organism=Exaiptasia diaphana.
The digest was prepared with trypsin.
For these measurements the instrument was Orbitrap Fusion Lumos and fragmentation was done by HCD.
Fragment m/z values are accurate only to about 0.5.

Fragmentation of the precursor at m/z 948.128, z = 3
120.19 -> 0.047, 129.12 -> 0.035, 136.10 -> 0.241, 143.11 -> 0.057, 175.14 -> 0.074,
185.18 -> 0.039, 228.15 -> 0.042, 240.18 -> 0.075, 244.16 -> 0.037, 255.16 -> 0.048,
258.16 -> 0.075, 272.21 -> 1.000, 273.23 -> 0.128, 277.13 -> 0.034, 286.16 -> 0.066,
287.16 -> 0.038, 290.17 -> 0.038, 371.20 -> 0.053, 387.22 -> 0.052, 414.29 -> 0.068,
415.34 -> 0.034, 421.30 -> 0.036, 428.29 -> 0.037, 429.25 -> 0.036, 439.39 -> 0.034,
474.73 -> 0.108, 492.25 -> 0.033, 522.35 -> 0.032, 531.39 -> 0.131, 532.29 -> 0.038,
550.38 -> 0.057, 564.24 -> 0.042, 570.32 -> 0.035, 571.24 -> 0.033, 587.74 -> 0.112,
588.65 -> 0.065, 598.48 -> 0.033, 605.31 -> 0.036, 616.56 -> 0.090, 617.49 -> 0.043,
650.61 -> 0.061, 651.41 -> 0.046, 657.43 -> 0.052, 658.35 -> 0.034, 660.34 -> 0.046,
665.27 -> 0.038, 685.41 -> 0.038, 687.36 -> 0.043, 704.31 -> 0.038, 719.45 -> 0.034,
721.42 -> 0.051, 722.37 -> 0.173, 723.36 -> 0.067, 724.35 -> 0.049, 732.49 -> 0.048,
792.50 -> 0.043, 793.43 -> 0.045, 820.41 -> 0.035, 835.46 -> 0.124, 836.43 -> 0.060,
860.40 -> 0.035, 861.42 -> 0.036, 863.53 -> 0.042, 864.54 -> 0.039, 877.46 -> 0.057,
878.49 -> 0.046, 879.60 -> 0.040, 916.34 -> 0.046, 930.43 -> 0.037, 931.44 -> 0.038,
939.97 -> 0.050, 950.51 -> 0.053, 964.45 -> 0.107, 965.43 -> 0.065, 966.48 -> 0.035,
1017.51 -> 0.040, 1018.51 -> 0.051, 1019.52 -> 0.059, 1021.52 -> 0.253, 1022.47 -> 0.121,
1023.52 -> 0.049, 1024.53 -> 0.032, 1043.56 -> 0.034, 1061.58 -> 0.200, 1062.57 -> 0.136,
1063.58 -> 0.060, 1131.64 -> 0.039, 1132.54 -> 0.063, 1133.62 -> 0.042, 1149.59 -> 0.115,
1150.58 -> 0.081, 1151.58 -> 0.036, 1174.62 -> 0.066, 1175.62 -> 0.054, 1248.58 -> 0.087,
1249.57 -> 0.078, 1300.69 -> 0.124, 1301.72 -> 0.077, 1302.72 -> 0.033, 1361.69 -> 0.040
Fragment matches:
175.14	y1 +R
272.21	y2 +P
387.22	y3 +D
550.38	y4 +Y
665.27	y5 +D
722.37	y6 +G
835.46	y7 +L
964.45	y8 +E
1021.52	y9 +G
1149.59	y10 +Q
1248.58	y11 +V
1361.69	y12 +I
371.20	b3 +LPC[Carbamidomethyl]
605.31	b5 +SF
877.46	b8 +GSQ
474.73	b9++ +A
1061.58	b10 +L
531.39	b10++
1174.62	b11 +L
616.56	b12++ +G
255.16	y2-NH3
704.31	y6-H2O
1132.54	y10-NH3
860.40	b8-NH3
930.43	b9-H2O
1043.56	b10-H2O
1300.69	b13-H2O
120.19	imm(F)
136.10	imm(Y)
723.36	y6 isotope
836.43	y7 isotope
965.43	y8 isotope
1022.47	y9 isotope
1062.57	b10 isotope
1133.62	y10-NH3 isotope
1150.58	y10 isotope
1175.62	b11 isotope
1249.57	y11 isotope
Sequences that fit:
1) LPC[Carbamidomethyl]SFGSQALLGSYIVQGELGDYDPR - 99%
Molecular formula: C126H192N32O41S | Calculated monoisotopic mass: 2841.3643 Da | Bond coverage: 19 of 25 | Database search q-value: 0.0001 | Measured neutral mass: 2841.362 Da